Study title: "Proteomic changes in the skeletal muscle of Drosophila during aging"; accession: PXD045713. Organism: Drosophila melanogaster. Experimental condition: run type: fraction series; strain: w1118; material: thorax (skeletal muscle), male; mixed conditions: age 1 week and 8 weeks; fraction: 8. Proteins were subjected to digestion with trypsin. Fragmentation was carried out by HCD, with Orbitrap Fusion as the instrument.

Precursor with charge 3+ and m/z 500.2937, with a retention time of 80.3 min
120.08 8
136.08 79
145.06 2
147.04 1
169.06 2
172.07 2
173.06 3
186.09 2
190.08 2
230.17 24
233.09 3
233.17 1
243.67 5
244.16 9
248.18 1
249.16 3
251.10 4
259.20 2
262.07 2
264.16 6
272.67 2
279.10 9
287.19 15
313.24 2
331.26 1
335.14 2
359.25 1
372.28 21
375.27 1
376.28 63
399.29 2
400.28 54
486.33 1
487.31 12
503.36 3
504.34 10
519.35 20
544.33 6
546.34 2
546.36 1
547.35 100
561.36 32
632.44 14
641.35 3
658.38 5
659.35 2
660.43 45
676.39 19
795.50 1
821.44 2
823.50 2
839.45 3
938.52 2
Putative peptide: [+229.1629]-GIFLYDGQK[+229.1629]
Match probability: 99%
Calculated mass: 1497.8597 Da
Precursor error: -0.3 ppm
Explained intensity: 93%
Bonds covered: 8 of 8
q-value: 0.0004
Protein: Trifunctional enzyme subunit alpha, mitochondrial (Mtpalpha, Q9V397)
Measured neutral mass: 1497.859 Da
Residues whose order the peaks leave open: none
Fragment annotation: {"120.08": "immonium F", "136.08": "immonium Y", "145.06": "int. DG-CO", "173.06": "int. DG", "186.09": "int. GQ", "230.17": "cleaved tag", "244.16": "y2-NH3^2", "251.10": "int. YD-CO", "259.20": "a1", "272.67": "y3-NH3^2", "279.10": "int. YD", "287.19": "b1", "359.25": "y1-NH3", "372.28": "a2", "376.28": "y1", "400.28": "b2", "486.33": "y2-H2O", "487.31": "y2-NH3", "504.34": "y2", "519.35": "a3", "544.33": "y3-NH3", "547.35": "b3", "561.36": "y3", "632.44": "a4", "658.38": "y4-H2O", "659.35": "y4-NH3", "660.43": "b4", "676.39": "y4", "795.50": "a5", "821.44": "y5-H2O", "823.50": "b5", "839.45": "y5", "938.52": "b6"}